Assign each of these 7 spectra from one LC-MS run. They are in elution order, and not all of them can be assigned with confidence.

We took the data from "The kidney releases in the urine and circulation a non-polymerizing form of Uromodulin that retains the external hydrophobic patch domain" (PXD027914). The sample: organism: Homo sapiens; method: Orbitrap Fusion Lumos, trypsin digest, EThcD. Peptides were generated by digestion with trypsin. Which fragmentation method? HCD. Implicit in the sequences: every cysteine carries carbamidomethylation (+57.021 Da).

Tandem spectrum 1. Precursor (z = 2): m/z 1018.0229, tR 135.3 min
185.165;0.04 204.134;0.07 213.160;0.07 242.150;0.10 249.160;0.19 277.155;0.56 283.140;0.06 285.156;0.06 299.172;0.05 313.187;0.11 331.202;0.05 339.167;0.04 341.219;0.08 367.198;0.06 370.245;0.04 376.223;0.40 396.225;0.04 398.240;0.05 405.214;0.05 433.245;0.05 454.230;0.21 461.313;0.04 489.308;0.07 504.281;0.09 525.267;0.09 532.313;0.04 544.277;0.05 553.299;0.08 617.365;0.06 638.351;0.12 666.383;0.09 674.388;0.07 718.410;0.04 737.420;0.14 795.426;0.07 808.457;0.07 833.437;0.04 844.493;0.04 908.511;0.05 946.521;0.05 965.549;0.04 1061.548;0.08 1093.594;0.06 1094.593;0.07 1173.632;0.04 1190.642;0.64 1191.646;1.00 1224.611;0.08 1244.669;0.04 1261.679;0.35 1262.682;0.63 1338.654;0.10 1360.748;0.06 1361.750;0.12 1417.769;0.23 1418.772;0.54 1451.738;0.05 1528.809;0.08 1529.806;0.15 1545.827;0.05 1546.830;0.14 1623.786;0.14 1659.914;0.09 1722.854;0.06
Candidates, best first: {"ALQVGDLNYDLDTLEVTR": "good, 90%"}
Modifications: none | Bonds covered: 11 of 17
Ion assignments:
185.165;0.04[none] 204.134;0.07[none] 213.160;0.07[none] 242.150;0.10[none] 249.160;0.19[none] 277.155;0.56[none] 283.140;0.06[none] 285.156;0.06[none] 299.172;0.05[none] 313.187;0.11[b3+] 331.202;0.05[none] 339.167;0.04[none] 341.219;0.08[none] 367.198;0.06[none] 370.245;0.04[none] 376.223;0.40[none] 396.225;0.04[none] 398.240;0.05[none] 405.214;0.05[none] 433.245;0.05[none] 454.230;0.21[none] 461.313;0.04[none] 489.308;0.07[none] 504.281;0.09[y4+] 525.267;0.09[none] 532.313;0.04[none] 544.277;0.05[none] 553.299;0.08[none] 617.365;0.06[y5+] 638.351;0.12[none] 666.383;0.09[none] 674.388;0.07[none] 718.410;0.04[y6+] 737.420;0.14[none] 795.426;0.07[none] 808.457;0.07[none] 833.437;0.04[y7+] 844.493;0.04[none] 908.511;0.05[none] 946.521;0.05[y8+] 965.549;0.04[none] 1061.548;0.08[y9+] 1093.594;0.06[none] 1094.593;0.07[none] 1173.632;0.04[none] 1190.642;0.64[none] 1191.646;1.00[none] 1224.611;0.08[y10+] 1244.669;0.04[none] 1261.679;0.35[none] 1262.682;0.63[none] 1338.654;0.10[y11+] 1360.748;0.06[none] 1361.750;0.12[none] 1417.769;0.23[none] 1418.772;0.54[none] 1451.738;0.05[y12+] 1528.809;0.08[none] 1529.806;0.15[none] 1545.827;0.05[none] 1546.830;0.14[none] 1623.786;0.14[y14+] 1659.914;0.09[none] 1722.854;0.06[y15+]
Probable co-eluting peptide: YLVLQGVAPGQLELVSYGK (2+), giving 204.134 is y2+; 277.155 is b2+; 367.198 is y3+; 376.223 is b3+; 454.230 is y4+; 489.308 is b4+; 553.299 is y5+; 666.383 is y6+; 674.388 is b6+; 795.426 is y7+; 844.493 is b8+; 908.511 is y8+; 1093.594 is y10+; 1190.642 is y11+; 1261.679 is y12+; 1360.748 is y13+; 1417.769 is y14+; 1545.827 is y15+

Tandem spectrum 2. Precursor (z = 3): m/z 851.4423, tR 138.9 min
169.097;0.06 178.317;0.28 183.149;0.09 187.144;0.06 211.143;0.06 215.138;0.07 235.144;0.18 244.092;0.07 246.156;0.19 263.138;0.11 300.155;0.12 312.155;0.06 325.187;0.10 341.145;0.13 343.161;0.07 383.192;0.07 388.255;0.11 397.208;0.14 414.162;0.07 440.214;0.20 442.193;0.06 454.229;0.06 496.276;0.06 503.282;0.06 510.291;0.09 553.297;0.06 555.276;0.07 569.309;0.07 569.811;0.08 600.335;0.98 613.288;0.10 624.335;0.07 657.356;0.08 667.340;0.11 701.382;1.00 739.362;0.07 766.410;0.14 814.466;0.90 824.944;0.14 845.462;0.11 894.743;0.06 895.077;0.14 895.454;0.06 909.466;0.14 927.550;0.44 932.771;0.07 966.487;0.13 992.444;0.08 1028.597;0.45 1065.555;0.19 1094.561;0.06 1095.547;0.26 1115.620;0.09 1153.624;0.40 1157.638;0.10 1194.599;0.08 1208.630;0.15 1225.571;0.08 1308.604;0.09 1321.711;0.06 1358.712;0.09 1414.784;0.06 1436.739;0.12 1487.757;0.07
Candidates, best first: {"ADLPINDLNVESNETLITPDQLK": "firm, 99%"}
Modifications: none | Bonds covered: 16 of 22
Ion assignments:
169.097;0.06[none] 178.317;0.28[none] 183.149;0.09[int LP-CO] 187.144;0.06[int TL-CO] 211.143;0.06[int LP] 215.138;0.07[int TL] 235.144;0.18[none] 244.092;0.07[int NE] 246.156;0.19[none] 263.138;0.11[none] 300.155;0.12[b3+] 312.155;0.06[none] 325.187;0.10[int PIN] 341.145;0.13[int PDQ] 343.161;0.07[int IND] 383.192;0.07[none] 388.255;0.11[y3+] 397.208;0.14[b4+] 414.162;0.07[none] 440.214;0.20[int PIND] 442.193;0.06[int TPDQ] 454.229;0.06[int PDQL] 496.276;0.06[none] 503.282;0.06[y4+] 510.291;0.09[b5+] 553.297;0.06[int PINDL] 555.276;0.07[none] 569.309;0.07[none] 569.811;0.08[none] 600.335;0.98[y5+] 613.288;0.10[none] 624.335;0.07[b6+] 657.356;0.08[none] 667.340;0.11[int PINDLN] 701.382;1.00[y6+] 739.362;0.07[b7+] 766.410;0.14[none] 814.466;0.90[y7+] 824.944;0.14[none] 845.462;0.11[none] 894.743;0.06[none] 895.077;0.14[none] 895.454;0.06[none] 909.466;0.14[none] 927.550;0.44[y8+] 932.771;0.07[none] 966.487;0.13[b9+] 992.444;0.08[none] 1028.597;0.45[y9+] 1065.555;0.19[b10+] 1094.561;0.06[none] 1095.547;0.26[none] 1115.620;0.09[none] 1153.624;0.40[none] 1157.638;0.10[y10+] 1194.599;0.08[b11+] 1208.630;0.15[none] 1225.571;0.08[none] 1308.604;0.09[none] 1321.711;0.06[none] 1358.712;0.09[y12+] 1414.784;0.06[none] 1436.739;0.12[none] 1487.757;0.07[y13+]

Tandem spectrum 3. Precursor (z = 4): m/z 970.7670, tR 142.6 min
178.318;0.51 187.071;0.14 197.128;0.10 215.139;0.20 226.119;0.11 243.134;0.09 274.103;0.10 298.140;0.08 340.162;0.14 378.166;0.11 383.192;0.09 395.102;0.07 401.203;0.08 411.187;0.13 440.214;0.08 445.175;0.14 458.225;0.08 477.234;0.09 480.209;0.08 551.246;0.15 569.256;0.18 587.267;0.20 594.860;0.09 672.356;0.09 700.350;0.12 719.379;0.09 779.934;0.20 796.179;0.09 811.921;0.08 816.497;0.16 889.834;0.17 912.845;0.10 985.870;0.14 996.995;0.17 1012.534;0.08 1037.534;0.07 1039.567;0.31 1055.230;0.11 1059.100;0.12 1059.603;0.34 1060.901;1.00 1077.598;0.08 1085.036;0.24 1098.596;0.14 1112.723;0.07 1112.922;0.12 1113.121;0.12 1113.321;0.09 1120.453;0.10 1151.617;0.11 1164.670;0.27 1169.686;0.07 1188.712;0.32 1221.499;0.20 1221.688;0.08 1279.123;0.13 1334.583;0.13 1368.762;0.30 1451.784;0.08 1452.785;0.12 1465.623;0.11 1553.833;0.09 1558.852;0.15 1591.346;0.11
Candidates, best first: {"EIGESALPEAM(ox)PWDTIRPAIKPASDPFKPFLAQLK": "tentative, 60%"}
Ion assignments:
178.318;0.51[none] 187.071;0.14[none] 197.128;0.10[none] 215.139;0.20[a2+] 226.119;0.11[none] 243.134;0.09[b2+] 274.103;0.10[int GES] 298.140;0.08[int PEA] 340.162;0.14[none] 378.166;0.11[none] 383.192;0.09[none] 395.102;0.07[none] 401.203;0.08[int ESAL] 411.187;0.13[b4-H2O+] 440.214;0.08[none] 445.175;0.14[int PEAM(ox)] 458.225;0.08[none] 477.234;0.09[none] 480.209;0.08[none] 551.246;0.15[none] 569.256;0.18[b6-H2O+] 587.267;0.20[b6+] 594.860;0.09[y10++] 672.356;0.09[a7+] 700.350;0.12[b7+] 719.379;0.09[none] 779.934;0.20[y14++] 796.179;0.09[none] 811.921;0.08[none] 816.497;0.16[y7+] 889.834;0.17[none] 912.845;0.10[y24+++] 985.870;0.14[none] 996.995;0.17[none] 1012.534;0.08[none] 1037.534;0.07[none] 1039.567;0.31[none] 1055.230;0.11[none] 1059.100;0.12[none] 1059.603;0.34[none] 1060.901;1.00[y28+++] 1077.598;0.08[none] 1085.036;0.24[none] 1098.596;0.14[y29+++] 1112.723;0.07[none] 1112.922;0.12[none] 1113.121;0.12[none] 1113.321;0.09[none] 1120.453;0.10[none] 1151.617;0.11[none] 1164.670;0.27[none] 1169.686;0.07[y21++] 1188.712;0.32[y10+] 1221.499;0.20[none] 1221.688;0.08[none] 1279.123;0.13[none] 1334.583;0.13[none] 1368.762;0.30[y24++] 1451.784;0.08[none] 1452.785;0.12[none] 1465.623;0.11[none] 1553.833;0.09[none] 1558.852;0.15[y14+] 1591.346;0.11[none]

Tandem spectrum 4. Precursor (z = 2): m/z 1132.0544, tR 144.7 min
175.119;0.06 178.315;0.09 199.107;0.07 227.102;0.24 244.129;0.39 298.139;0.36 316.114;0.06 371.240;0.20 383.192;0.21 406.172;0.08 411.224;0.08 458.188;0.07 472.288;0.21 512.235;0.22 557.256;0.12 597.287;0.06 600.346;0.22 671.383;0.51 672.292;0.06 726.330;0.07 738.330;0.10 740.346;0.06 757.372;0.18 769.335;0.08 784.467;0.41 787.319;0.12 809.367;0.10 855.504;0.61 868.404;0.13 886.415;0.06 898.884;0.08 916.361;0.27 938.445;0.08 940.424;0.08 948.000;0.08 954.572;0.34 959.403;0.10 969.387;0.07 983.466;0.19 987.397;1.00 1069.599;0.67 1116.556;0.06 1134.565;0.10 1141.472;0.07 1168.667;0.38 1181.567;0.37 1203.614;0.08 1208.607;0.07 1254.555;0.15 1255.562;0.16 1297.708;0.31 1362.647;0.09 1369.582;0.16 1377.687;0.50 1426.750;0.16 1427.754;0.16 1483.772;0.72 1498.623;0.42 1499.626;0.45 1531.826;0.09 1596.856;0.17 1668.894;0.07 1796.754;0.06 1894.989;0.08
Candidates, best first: {"DIDNVETVPVPTPEPLDTSPQ": "good, 90%"}
Modifications: none | Bonds covered: 8 of 20
Ion assignments:
175.119;0.06[none] 178.315;0.09[none] 199.107;0.07[none] 227.102;0.24[y2-NH3+] 244.129;0.39[y2+] 298.139;0.36[none] 316.114;0.06[none] 371.240;0.20[none] 383.192;0.21[none] 406.172;0.08[none] 411.224;0.08[none] 458.188;0.07[b4+] 472.288;0.21[none] 512.235;0.22[none] 557.256;0.12[b5+] 597.287;0.06[none] 600.346;0.22[none] 671.383;0.51[none] 672.292;0.06[none] 726.330;0.07[none] 738.330;0.10[none] 740.346;0.06[y7-NH3+] 757.372;0.18[y7+] 769.335;0.08[b7-H2O+] 784.467;0.41[none] 787.319;0.12[none] 809.367;0.10[none] 855.504;0.61[none] 868.404;0.13[b8-H2O+] 886.415;0.06[b8+] 898.884;0.08[none] 916.361;0.27[none] 938.445;0.08[none] 940.424;0.08[none] 948.000;0.08[none] 954.572;0.34[none] 959.403;0.10[none] 969.387;0.07[none] 983.466;0.19[b9+] 987.397;1.00[none] 1069.599;0.67[none] 1116.556;0.06[none] 1134.565;0.10[none] 1141.472;0.07[none] 1168.667;0.38[none] 1181.567;0.37[y11+] 1203.614;0.08[none] 1208.607;0.07[none] 1254.555;0.15[none] 1255.562;0.16[none] 1297.708;0.31[none] 1362.647;0.09[none] 1369.582;0.16[none] 1377.687;0.50[b13+] 1426.750;0.16[none] 1427.754;0.16[none] 1483.772;0.72[none] 1498.623;0.42[none] 1499.626;0.45[none] 1531.826;0.09[none] 1596.856;0.17[none] 1668.894;0.07[none] 1796.754;0.06[none] 1894.989;0.08[none]
Probable co-eluting peptide: MQFQHDEAPGLDEPEALGEEVDVALAQTPVR (3+), giving 175.119 is y1+; 371.240 is y3+; 472.288 is y4+; 600.346 is y5+; 671.383 is y6+; 672.292 is b5+; 784.467 is y7+; 787.319 is b6+; 855.504 is y8+; 916.361 is b7+; 954.572 is y9+; 987.397 is b8+; 1069.599 is y10+; 1141.472 is b10+; 1168.667 is y11+; 1254.555 is b11+; 1297.708 is y12+; 1369.582 is b12+; 1426.750 is y13+; 1483.772 is y14+; 1498.623 is b13+; 1596.856 is y15+

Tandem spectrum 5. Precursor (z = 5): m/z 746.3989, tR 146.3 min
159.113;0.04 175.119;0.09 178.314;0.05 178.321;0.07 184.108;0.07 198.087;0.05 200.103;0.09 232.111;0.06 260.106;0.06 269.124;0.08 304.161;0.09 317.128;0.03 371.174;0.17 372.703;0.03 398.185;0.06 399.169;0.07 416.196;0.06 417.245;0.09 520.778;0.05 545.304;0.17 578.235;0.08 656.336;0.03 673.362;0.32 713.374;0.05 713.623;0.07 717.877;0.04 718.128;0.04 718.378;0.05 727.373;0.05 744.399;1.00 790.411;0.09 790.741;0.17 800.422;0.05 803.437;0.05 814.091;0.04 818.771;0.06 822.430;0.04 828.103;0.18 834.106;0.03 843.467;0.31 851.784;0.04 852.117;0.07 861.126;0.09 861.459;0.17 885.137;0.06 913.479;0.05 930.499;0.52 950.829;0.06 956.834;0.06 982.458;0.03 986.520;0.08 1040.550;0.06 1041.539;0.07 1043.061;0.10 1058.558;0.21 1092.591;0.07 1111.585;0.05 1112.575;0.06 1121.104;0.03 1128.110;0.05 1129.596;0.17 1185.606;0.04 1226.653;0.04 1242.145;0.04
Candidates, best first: {"QMGVPVHINIEEIRKPELDGMLVAQSVAQQLER": "good, 90%"}
Modifications: none | Bonds covered: 14 of 32
Ion assignments:
159.113;0.04[none] 175.119;0.09[y1+] 178.314;0.05[none] 178.321;0.07[none] 184.108;0.07[none] 198.087;0.05[none] 200.103;0.09[int AQ] 232.111;0.06[a2+] 260.106;0.06[b2+] 269.124;0.08[none] 304.161;0.09[y2+] 317.128;0.03[b3+] 371.174;0.17[none] 372.703;0.03[y6++] 398.185;0.06[b4-H2O+] 399.169;0.07[b4-NH3+] 416.196;0.06[b4+] 417.245;0.09[y3+] 520.778;0.05[y9-H2O++] 545.304;0.17[y4+] 578.235;0.08[none] 656.336;0.03[y5-NH3+] 673.362;0.32[y5+] 713.374;0.05[none] 713.623;0.07[none] 717.877;0.04[none] 718.128;0.04[none] 718.378;0.05[none] 727.373;0.05[y6-NH3+] 744.399;1.00[y6+] 790.411;0.09[none] 790.741;0.17[none] 800.422;0.05[b14-NH3++] 803.437;0.05[none] 814.091;0.04[none] 818.771;0.06[none] 822.430;0.04[none] 828.103;0.18[none] 834.106;0.03[b22+++] 843.467;0.31[y7+] 851.784;0.04[none] 852.117;0.07[none] 861.126;0.09[none] 861.459;0.17[none] 885.137;0.06[none] 913.479;0.05[y8-NH3+] 930.499;0.52[y8+] 950.829;0.06[none] 956.834;0.06[none] 982.458;0.03[none] 986.520;0.08[none] 1040.550;0.06[y9-H2O+] 1041.539;0.07[y9-NH3+] 1043.061;0.10[none] 1058.558;0.21[y9+] 1092.591;0.07[none] 1111.585;0.05[y10-H2O+] 1112.575;0.06[y10-NH3+] 1121.104;0.03[none] 1128.110;0.05[none] 1129.596;0.17[y10+] 1185.606;0.04[b21-NH3++] 1226.653;0.04[none] 1242.145;0.04[b22-NH3++]

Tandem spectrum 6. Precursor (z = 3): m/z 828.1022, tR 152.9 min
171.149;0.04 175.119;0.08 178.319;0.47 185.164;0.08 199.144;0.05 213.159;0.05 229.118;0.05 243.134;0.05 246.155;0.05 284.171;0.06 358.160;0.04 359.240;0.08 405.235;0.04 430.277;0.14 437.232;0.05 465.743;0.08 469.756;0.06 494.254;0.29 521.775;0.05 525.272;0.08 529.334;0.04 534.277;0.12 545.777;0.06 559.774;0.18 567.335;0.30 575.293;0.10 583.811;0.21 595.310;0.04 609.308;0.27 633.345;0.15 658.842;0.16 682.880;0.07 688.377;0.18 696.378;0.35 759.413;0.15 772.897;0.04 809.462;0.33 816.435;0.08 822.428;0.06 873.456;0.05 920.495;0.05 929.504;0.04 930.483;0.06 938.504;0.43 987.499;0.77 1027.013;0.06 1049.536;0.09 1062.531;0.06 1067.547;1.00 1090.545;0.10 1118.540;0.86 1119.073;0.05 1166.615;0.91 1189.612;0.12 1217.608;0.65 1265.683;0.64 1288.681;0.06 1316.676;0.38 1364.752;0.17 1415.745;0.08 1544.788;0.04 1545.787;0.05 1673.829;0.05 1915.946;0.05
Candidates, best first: {"RDGFVIAGGGGMVVVEELEHALAR": "firm, 99%"}
Modifications: none | Bonds covered: 19 of 23
Ion assignments:
171.149;0.04[int VV-CO] 175.119;0.08[y1+] 178.319;0.47[none] 185.164;0.08[int VI-CO] 199.144;0.05[int VV] 213.159;0.05[int VI] 229.118;0.05[int VE] 243.134;0.05[int EL] 246.155;0.05[y2+] 284.171;0.06[y5++] 358.160;0.04[int VEE] 359.240;0.08[y3+] 405.235;0.04[y7++] 430.277;0.14[y4+] 437.232;0.05[b9++] 465.743;0.08[b10++] 469.756;0.06[y8++] 494.254;0.29[b11++] 521.775;0.05[none] 525.272;0.08[y9-H2O++] 529.334;0.04[none] 534.277;0.12[y9++] 545.777;0.06[none] 559.774;0.18[b12++] 567.335;0.30[y5+] 575.293;0.10[b5+] 583.811;0.21[y10++] 595.310;0.04[none] 609.308;0.27[b13++] 633.345;0.15[y11++] 658.842;0.16[b14++] 682.880;0.07[y12++] 688.377;0.18[b6+] 696.378;0.35[y6+] 759.413;0.15[b7+] 772.897;0.04[b16++] 809.462;0.33[y7+] 816.435;0.08[b8+] 822.428;0.06[prec-NH3+++] 873.456;0.05[b9+] 920.495;0.05[y8-H2O+] 929.504;0.04[none] 930.483;0.06[b10+] 938.504;0.43[y8+] 987.499;0.77[b11+] 1027.013;0.06[b20++] 1049.536;0.09[y9-H2O+] 1062.531;0.06[b21++] 1067.547;1.00[y9+] 1090.545;0.10[a12+] 1118.540;0.86[b12+] 1119.073;0.05[b22++] 1166.615;0.91[y10+] 1189.612;0.12[a13+] 1217.608;0.65[b13+] 1265.683;0.64[y11+] 1288.681;0.06[a14+] 1316.676;0.38[b14+] 1364.752;0.17[y12+] 1415.745;0.08[b15+] 1544.788;0.04[b16+] 1545.787;0.05[b16+ isotope] 1673.829;0.05[b17+] 1915.946;0.05[b19+]

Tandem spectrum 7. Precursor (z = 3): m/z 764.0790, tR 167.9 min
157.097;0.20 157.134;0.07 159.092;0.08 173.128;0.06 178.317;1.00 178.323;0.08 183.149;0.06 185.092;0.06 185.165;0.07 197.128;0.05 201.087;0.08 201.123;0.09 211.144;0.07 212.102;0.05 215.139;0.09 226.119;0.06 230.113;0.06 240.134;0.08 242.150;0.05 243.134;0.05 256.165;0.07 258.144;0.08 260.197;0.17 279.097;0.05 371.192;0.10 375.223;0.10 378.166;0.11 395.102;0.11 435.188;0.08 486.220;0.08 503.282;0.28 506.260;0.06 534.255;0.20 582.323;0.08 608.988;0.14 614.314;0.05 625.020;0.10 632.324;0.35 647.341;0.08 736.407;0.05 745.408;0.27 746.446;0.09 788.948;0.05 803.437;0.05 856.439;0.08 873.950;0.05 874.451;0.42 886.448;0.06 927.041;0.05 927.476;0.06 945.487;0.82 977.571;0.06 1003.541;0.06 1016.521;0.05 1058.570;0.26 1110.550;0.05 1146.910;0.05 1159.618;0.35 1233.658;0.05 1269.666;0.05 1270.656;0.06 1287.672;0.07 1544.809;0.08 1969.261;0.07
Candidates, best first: {"GVVDYVLGSLQTLAEIEGADLK": "firm, 99%"}
Modifications: none | Bonds covered: 15 of 21
Ion assignments:
157.097;0.20[b2+] 157.134;0.07[none] 159.092;0.08[none] 173.128;0.06[int SL-CO] 178.317;1.00[none] 178.323;0.08[none] 183.149;0.06[none] 185.092;0.06[none] 185.165;0.07[none] 197.128;0.05[int TL-H2O] 201.087;0.08[int AE] 201.123;0.09[int SL] 211.144;0.07[none] 212.102;0.05[int QT-H2O] 215.139;0.09[int TL] 226.119;0.06[none] 230.113;0.06[int QT] 240.134;0.08[int LGS-H2O] 242.150;0.05[int LQ] 243.134;0.05[int EI] 256.165;0.07[b3+] 258.144;0.08[int LGS] 260.197;0.17[y2+] 279.097;0.05[int DY] 371.192;0.10[b4+] 375.223;0.10[y3+] 378.166;0.11[int VDY] 395.102;0.11[none] 435.188;0.08[none] 486.220;0.08[none] 503.282;0.28[y5+] 506.260;0.06[a5+] 534.255;0.20[b5+] 582.323;0.08[none] 608.988;0.14[none] 614.314;0.05[y6-H2O+] 625.020;0.10[none] 632.324;0.35[y6+] 647.341;0.08[none] 736.407;0.05[none] 745.408;0.27[y7+] 746.446;0.09[none] 788.948;0.05[none] 803.437;0.05[none] 856.439;0.08[y8-H2O+] 873.950;0.05[none] 874.451;0.42[y8+] 886.448;0.06[none] 927.041;0.05[none] 927.476;0.06[y9-H2O+] 945.487;0.82[y9+] 977.571;0.06[none] 1003.541;0.06[b10+] 1016.521;0.05[none] 1058.570;0.26[y10+] 1110.550;0.05[none] 1146.910;0.05[none] 1159.618;0.35[y11+] 1233.658;0.05[none] 1269.666;0.05[y12-H2O+] 1270.656;0.06[y12-NH3+] 1287.672;0.07[y12+] 1544.809;0.08[y15+] 1969.261;0.07[none]